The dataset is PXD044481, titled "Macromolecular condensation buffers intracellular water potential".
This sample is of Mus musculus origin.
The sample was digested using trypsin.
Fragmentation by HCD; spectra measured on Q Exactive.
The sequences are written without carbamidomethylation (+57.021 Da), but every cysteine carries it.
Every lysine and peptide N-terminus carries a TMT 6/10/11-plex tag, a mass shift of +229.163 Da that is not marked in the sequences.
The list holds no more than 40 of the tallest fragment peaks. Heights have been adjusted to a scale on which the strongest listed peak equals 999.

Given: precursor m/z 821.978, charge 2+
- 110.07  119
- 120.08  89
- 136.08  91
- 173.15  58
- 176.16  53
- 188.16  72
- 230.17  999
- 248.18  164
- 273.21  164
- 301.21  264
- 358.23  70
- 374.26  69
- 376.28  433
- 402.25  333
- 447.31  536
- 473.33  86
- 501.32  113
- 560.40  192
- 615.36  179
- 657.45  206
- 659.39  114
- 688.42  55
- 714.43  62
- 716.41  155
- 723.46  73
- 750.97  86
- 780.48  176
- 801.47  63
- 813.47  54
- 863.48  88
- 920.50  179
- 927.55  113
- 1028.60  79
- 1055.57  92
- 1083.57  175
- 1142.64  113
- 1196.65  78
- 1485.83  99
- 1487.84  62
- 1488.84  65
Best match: ATVNTFGYIAK [99%]
Mods: only the fixed ones | Formula: C71[13C]8H125N15[15N]2O20 | Calculated monoisotopic mass: 1641.9496 Da | Intensity explained: 79% | Backbone bonds with an ion: 10 of 10 | Source protein: Splicing factor 3B subunit 1 (Sf3b1, Q99NB9) | Protein positions: 1076-1086 | Residues whose order the peaks leave open: none
Fragment ions: y1 +K 376.28 | y2 +A 447.31 | y3 +I 560.40 | y4 +Y 723.46 | y5 +G 780.48 | y6 +F 927.55 | y7 +T 1028.60 | y8 +N 1142.64 | b1 +A 301.21 | b2 +T 402.25 | b3 +V 501.32 | b4 +N 615.36 | b5 +T 716.41 | b6 +F 863.48 | b7 +G 920.50 | b8 +Y 1083.57 | b9 +I 1196.65 | a1 273.21 | a2 374.26 | a3 473.33 | a5 688.42 | a8 1055.57 | parent-NH3(2+) 813.47 | immonium F 120.08 | immonium Y 136.08 | whole tag 230.17